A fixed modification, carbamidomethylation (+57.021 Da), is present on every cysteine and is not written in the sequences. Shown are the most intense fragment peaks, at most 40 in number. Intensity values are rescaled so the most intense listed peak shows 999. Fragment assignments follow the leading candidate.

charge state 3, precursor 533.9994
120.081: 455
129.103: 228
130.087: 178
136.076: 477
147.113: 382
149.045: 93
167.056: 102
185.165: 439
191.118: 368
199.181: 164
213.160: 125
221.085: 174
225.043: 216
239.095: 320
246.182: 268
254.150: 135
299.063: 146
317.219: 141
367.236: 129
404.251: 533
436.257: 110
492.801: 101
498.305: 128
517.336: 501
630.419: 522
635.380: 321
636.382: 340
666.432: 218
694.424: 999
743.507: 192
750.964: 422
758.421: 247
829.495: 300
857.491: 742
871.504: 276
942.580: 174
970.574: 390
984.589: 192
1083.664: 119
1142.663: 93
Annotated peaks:
* 147.113 = y1 +K
* 246.182 = y2 +V
* 317.219 = y3 +A
* 404.251 = y4 +S
* 517.336 = y5 +I
* 630.419 = y6 +L
* 743.507 = y7 +L
* 750.964 = y13++
* 213.160 = b2 +VL
* 498.305 = b4 +ER
* 694.424 = b6 +PV
* 857.491 = b7 +Y
* 970.574 = b8 +L
* 1083.664 = b9 +L
* 129.103 = y1-H2O
* 130.087 = y1-NH3
* 185.165 = a2
* 666.432 = a6
* 829.495 = a7
* 942.580 = a8
* 136.076 = imm Y
Best match: VLERPVYLLISAVK, confident
Bonds covered: 11 of 13; Source protein: Methyltransferase type 11 domain-containing protein (FUG_LOCUS230171, A0A4E9ECR3); Neutral mass: 1598.976 Da

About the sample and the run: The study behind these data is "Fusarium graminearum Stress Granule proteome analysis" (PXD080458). The biological material was derived from Fusarium graminearum. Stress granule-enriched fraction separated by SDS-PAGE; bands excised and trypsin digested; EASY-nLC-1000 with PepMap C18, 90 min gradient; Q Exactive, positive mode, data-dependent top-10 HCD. Sample conditions: extract: stress granule-enriched fraction. The proteins were cleaved with trypsin. MS instrument: Q Exactive.